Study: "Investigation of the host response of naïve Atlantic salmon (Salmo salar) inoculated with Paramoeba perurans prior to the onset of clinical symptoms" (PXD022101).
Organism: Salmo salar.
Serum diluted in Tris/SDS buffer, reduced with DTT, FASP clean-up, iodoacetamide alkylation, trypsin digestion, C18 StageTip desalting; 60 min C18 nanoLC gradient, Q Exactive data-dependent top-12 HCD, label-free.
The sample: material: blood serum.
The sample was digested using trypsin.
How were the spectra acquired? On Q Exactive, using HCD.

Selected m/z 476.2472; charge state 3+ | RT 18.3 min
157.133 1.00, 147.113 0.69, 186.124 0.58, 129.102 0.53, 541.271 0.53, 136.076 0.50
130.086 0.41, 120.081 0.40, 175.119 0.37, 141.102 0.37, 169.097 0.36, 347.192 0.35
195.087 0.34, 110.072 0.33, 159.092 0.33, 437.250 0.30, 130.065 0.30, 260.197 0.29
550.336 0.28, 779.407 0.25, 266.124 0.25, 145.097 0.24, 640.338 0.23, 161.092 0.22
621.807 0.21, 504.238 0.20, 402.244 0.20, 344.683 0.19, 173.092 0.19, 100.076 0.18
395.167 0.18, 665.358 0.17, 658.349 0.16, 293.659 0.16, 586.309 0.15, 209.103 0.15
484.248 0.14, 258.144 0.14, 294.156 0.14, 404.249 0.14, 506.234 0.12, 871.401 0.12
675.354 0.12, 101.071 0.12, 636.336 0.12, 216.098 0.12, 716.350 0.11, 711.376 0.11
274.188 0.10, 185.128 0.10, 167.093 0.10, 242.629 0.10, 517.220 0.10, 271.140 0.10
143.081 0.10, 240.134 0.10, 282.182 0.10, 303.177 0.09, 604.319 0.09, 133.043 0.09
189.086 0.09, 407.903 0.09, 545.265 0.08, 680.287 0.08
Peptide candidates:
  AIK[Carbamidomethyl]WC[Carbamidomethyl]AVGHAEK: 0.70
Peak assignments:
157.133 1.00 [a2], 147.113 0.69 [y1], 186.124 0.58 [?], 129.102 0.53 [y1-H2O], 541.271 0.53 [y5], 136.076 0.50 [?]
130.086 0.41 [y1-NH3], 120.081 0.40 [?], 175.119 0.37 [?], 141.102 0.37 [?], 169.097 0.36 [?], 347.192 0.35 [y3]
195.087 0.34 [?], 110.072 0.33 [immonium H], 159.092 0.33 [immonium W], 437.250 0.30 [?], 130.065 0.30 [?], 260.197 0.29 [?]
550.336 0.28 [?], 779.407 0.25 [?], 266.124 0.25 [GHA internal], 145.097 0.24 [?], 640.338 0.23 [y6], 161.092 0.22 [?]
621.807 0.21 [y10++], 504.238 0.20 [?], 402.244 0.20 [?], 344.683 0.19 [?], 173.092 0.19 [?], 100.076 0.18 [?]
395.167 0.18 [GHAE internal], 665.358 0.17 [?], 658.349 0.16 [?], 293.659 0.16 [?], 586.309 0.15 [?], 209.103 0.15 [?]
484.248 0.14 [y4], 258.144 0.14 [y2-H2O], 294.156 0.14 [VGH internal], 404.249 0.14 [?], 506.234 0.12 [?], 871.401 0.12 [y8]
675.354 0.12 [?], 101.071 0.12 [?], 636.336 0.12 [?], 216.098 0.12 [?], 716.350 0.11 [b5], 711.376 0.11 [y7]
274.188 0.10 [?], 185.128 0.10 [b2], 167.093 0.10 [?], 242.629 0.10 [y4++], 517.220 0.10 [WC[Carbamidomethyl]AV internal], 271.140 0.10 [y5++]
143.081 0.10 [?], 240.134 0.10 [?], 282.182 0.10 [?], 303.177 0.09 [?], 604.319 0.09 [?], 133.043 0.09 [immonium C(cam)]
189.086 0.09 [?], 407.903 0.09 [?], 545.265 0.08 [?], 680.287 0.08 [?]